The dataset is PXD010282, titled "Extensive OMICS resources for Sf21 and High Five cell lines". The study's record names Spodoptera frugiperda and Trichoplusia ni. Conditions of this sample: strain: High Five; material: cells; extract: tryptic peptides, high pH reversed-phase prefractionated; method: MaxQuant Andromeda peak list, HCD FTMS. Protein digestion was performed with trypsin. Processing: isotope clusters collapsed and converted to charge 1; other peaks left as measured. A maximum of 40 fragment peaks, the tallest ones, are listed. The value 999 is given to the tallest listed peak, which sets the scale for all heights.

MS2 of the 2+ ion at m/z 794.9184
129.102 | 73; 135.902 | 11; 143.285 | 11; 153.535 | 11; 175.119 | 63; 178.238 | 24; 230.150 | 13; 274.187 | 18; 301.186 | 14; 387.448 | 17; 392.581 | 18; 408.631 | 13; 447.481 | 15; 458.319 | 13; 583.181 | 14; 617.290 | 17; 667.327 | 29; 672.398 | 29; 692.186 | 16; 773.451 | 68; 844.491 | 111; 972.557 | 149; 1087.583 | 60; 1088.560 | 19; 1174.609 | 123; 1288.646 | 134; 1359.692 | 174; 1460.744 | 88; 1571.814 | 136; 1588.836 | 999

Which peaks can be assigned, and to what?
y1 = 175.119; y2 = 274.187; y6 = 672.398; y7 = 773.451; y8 = 844.491; y9 = 972.557; y10 = 1087.583; y11 = 1174.609; y12 = 1288.646; y13 = 1359.692; y14 = 1460.744; b2 = 230.150; b3 = 301.186; b6 = 617.290; precursor = 1588.836

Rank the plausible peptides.
KTANSDQATGVEIVR (confidence 99%)

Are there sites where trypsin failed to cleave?
No cut occurred after K1, so the count is 1.

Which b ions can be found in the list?
b2, b3 and b6.